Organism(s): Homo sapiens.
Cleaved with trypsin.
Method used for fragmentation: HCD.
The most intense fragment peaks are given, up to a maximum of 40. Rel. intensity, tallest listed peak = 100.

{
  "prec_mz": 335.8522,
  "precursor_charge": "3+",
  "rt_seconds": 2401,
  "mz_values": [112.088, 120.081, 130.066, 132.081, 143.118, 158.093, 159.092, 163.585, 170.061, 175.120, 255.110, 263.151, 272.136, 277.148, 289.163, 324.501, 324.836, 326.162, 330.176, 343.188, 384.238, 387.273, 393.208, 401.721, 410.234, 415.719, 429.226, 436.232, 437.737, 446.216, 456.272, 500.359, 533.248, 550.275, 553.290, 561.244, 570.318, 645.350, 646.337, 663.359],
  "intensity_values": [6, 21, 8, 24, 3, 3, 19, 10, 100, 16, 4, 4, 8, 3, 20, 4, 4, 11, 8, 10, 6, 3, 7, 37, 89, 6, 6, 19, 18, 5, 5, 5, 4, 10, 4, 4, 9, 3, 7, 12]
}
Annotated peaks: y1 +R = 175.120, y2 +N = 289.163, y3 +F = 436.232, y4 +N = 550.275, y5 +L = 663.359, y6²⁺ +R = 410.234, b2 +WR = 343.188, b3 +L = 456.272, b4 +N = 570.318, y1-NH3 = 158.093, y2-NH3 = 272.136, y4-NH3 = 533.248, y5-NH3 = 646.337, y6-NH3²⁺ = 401.721, b2-NH3 = 326.162, b2-NH3²⁺ = 163.585, b4-NH3 = 553.290, b4-NH3²⁺ = 277.148, precursor-NH3³⁺ = 330.176, internal RLN = 384.238, R-NH3 immonium = 112.088, F immonium = 120.081, W immonium = 159.092
Potential peptides:
#1 WRLNFNR (99%)
Modifications: none; Formula: C46H68N16O10; Monoisotopic mass: 1004.5304 Da; Mass error: +4.3 ppm; Cleavages seen: 6 of 6; Source protein: Leucine-rich repeat and immunoglobulin-like domain-containing nogo receptor-interacting protein 1 (LINGO1, Q96FE5); Measured neutral mass: 1004.535 Da